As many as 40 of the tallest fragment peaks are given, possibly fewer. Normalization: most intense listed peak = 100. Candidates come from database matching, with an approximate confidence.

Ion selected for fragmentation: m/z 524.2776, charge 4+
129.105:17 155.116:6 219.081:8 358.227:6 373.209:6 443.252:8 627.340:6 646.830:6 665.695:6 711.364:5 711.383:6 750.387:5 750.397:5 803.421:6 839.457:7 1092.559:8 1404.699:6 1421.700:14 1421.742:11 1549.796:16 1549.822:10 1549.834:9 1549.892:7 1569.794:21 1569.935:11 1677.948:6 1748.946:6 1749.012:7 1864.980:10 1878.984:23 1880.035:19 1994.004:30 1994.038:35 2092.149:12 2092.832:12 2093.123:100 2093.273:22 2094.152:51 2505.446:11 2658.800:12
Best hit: VDMAKKETVWRLEEFGR
Probability correct: 99%
Mods: none | Elemental formula: C93H148N26O27S | Theoretical neutral mass: 2093.0728 Da | Mass error: +4.1 ppm | Bonds covered: 9 of 16 | From protein: HLA class II histocompatibility antigen, DR alpha chain (HLA-DRA, P01903) | Location: 59-75
What each peak is: 627.340 [y15+++] | 646.830 [y10++] | 665.695 [y16+++] | 711.364 [y11++] | 750.387 [y6] | 839.457 [y13++] | 1092.559 [y8] | 1404.699 [y11-NH3] | 1421.700 [y11] | 1549.822 [y12] | 1569.794 [b13-NH3] | 1677.948 [y13] | 1748.946 [y14] | 1880.035 [y15]

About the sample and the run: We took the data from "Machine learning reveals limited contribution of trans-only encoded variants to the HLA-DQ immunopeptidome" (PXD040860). Derived from Homo sapiens. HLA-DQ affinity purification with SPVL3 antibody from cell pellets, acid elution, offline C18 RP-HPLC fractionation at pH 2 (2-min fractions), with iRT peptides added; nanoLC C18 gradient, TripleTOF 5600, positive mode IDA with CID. No protease was added before measurement. The mass spectrometer used for acquisition was TripleTOF 5600.